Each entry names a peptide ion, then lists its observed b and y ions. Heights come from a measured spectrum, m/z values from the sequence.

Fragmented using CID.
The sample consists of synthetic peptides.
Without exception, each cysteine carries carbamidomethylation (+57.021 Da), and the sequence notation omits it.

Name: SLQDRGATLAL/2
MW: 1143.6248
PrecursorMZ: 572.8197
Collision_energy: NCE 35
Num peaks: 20
203.139 8 y2
316.223 3 y3
329.182 1 b3
415.212 1 b8 2+
417.271 7 y4
471.754 25 b9 2+
472.762 9 y9 2+
488.308 2 y5
507.272 100 b10 2+
529.304 4 y10 2+
545.329 6 y6
600.310 3 b5
657.331 2 b6
701.430 2 y7
728.369 15 b7
816.457 4 y8
829.416 11 b8
942.500 32 b9
944.516 5 y9
1013.537 6 b10

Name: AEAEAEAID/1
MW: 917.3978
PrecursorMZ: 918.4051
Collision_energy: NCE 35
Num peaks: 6
401.167 3 b4
472.204 4 b5
601.246 8 b6
672.284 34 b7
718.325 1 y7
785.368 100 b8

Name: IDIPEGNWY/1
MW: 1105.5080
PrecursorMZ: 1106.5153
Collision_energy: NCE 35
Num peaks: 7
539.225 2 y4
568.298 2 b5
625.319 2 b6
739.362 6 b7
765.320 100 y6
878.404 16 y7
925.441 30 b8